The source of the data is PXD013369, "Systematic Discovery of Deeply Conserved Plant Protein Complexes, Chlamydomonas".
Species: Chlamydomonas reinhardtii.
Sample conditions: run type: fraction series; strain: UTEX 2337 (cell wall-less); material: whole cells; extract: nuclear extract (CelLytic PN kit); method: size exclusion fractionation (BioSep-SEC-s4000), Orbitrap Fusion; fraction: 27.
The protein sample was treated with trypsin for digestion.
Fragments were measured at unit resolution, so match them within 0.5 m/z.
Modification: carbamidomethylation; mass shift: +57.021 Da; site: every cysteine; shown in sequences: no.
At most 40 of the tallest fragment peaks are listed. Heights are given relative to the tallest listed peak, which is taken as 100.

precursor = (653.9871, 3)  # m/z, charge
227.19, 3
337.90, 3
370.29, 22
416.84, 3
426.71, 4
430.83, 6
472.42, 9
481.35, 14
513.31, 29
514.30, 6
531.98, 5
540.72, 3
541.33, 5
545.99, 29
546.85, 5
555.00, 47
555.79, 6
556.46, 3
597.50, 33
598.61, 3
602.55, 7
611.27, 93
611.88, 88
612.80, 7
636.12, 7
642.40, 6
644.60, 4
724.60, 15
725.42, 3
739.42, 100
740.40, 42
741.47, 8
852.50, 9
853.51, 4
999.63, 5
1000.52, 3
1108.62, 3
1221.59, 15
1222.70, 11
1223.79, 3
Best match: HGGGLHDWTFLPEPSPGR
Estimated confidence: high
Modifications: none
Theoretical neutral mass: 1958.9387 Da
Precursor error: +0.4 ppm
Intensity explained: 67%
Bond coverage: 7 of 17
Termini: one end was not made by the enzyme
Explained peaks: b7^2 = 337.90, y7^2 or b10^3 = 370.29, y8^2 = 426.71, b8^2 = 430.83, b9-H2O^2 = 472.42, b9^2 = 481.35, y5 = 513.31, y5 isotope = 514.30, b6-H2O = 541.33, b10^2 = 555.00, b11^2 = 611.27, y6 = 642.40, b13^2 = 724.60, y7 = 739.42, y7 isotope = 740.40, y8 = 852.50, y8 isotope = 853.51, y9 = 999.63, y9 isotope = 1000.52, b10 = 1108.62, b11 = 1221.59, b11 isotope = 1222.70